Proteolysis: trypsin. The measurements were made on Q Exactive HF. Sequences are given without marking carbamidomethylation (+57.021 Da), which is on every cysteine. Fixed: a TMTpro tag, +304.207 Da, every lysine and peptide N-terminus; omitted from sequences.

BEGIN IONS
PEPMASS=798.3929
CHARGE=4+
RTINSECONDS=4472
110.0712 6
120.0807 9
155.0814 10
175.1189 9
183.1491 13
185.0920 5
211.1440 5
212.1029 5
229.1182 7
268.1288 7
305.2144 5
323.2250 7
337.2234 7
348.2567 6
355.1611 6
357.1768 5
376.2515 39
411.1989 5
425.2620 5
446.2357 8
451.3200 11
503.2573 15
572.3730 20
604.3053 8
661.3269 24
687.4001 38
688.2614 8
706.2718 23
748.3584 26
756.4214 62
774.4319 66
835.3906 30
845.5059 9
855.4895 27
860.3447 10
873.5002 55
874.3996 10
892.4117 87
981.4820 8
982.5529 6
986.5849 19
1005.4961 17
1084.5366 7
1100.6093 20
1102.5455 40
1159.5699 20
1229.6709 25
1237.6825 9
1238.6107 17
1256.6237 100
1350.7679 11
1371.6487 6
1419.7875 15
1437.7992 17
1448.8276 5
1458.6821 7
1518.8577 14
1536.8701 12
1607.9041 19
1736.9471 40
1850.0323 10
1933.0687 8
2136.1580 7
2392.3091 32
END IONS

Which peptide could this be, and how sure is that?
APVDSVLDQPSTSMSDPGPLGSSGTGPSSR
How sure: 0.99

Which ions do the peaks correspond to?
internal-PG 155.0814
y(1) 175.1189
internal-PL-CO 183.1491
internal-PS 185.0920
internal-PL 211.1440
internal-LD 229.1182
cleaved tag 305.2144
a(1) 348.2567
internal-LDQ 357.1768
b(1) 376.2515
y(4) 446.2357
y(5) 503.2573
b(3) 572.3730
y(6) 604.3053
y(7) 661.3269
b(4) 687.4001
y(8) 748.3584
b(5)-H2O 756.4214
b(5) 774.4319
y(9) 835.3906
a(6) 845.5059
b(6)-H2O 855.4895
b(6) 873.5002
y(10)-H2O 874.3996
y(10) 892.4117
b(7) 986.5849
y(11) 1005.4961
y(12)-H2O 1084.5366
y(12) 1102.5455
y(13) 1159.5699
b(9) 1229.6709
y(14)-H2O 1238.6107
y(14) 1256.6237
y(15) 1371.6487
y(16) 1458.6821

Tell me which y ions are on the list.
y1, y4, y5, y6, y7, y8, y9, y10, y11, y12, y13, y14, y15 and y16.

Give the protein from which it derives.
Rab11 family-interacting protein 5 (Rab11fip5, A0A0G2K1W1), residues 706 to 735.

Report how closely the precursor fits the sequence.
Theoretical m/z 798.3928; mass error +0.1 ppm.